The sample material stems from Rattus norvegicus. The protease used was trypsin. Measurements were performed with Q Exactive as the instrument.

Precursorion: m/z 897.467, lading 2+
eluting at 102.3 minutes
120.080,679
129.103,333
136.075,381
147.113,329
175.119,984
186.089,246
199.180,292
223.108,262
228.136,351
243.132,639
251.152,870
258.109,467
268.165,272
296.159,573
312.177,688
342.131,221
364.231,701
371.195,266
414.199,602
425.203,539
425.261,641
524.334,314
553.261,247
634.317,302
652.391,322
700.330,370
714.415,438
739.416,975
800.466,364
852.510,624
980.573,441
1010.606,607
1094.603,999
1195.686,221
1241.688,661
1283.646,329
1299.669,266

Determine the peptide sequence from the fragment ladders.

The precursor sits at m/z 897.467 with charge 2+, so the neutral mass is 1792.919 Da.

Reading from the C-terminal end, the y series starts at water plus a proton (19.018):
y1 175.119: +156.101 = R
y2 312.177: +137.058 = H
y3 425.261: +113.084 = L/I
y4 524.334: +99.073 = V
y5 652.391: +128.057 = Q
y6 739.416: +87.025 = S
y7 852.510: +113.094 = L/I
y8 980.573: +128.063 = Q
y9 1094.603: +114.030 = N
y10 1241.688: +147.085 = F
Intact peptide (MH+) less the final y ion: 552.24 = a gap that this step does not resolve

b ions, from the N-terminus, starting at a proton (1.007):
b(n) 296.159: +295.152 = a gap that this step does not resolve
b(n) 425.203: +129.044 = E
b(n) 553.261: +128.058 = Q
b(n) 700.330: +147.069 = F

Result: <295.152>EQFNQLSQVLHR, incomplete where a mass is shown. L is written for L/I.

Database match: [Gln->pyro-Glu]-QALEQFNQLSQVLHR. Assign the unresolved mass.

- [Gln->pyro-Glu]-QAL: calculated 295.153, observed 295.152
Peptide mass: 1792.922 Da (calculated).

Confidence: 99%
Peak labels: 120.080 is imm. F | 175.119 is y1 | 228.136 is internal QV | 243.132 is internal LE | 251.152 is internal LH | 258.109 is internal EQ | 268.165 is a3 | 296.159 is b3 | 312.177 is y2 | 371.195 is internal LEQ | 425.203 is b4 | 425.261 is y3 | 524.334 is y4 | 553.261 is b5 | 652.391 is y5 | 700.330 is b6 | 739.416 is y6 | 852.510 is y7 | 980.573 is y8 | 1094.603 is y9 | 1241.688 is y10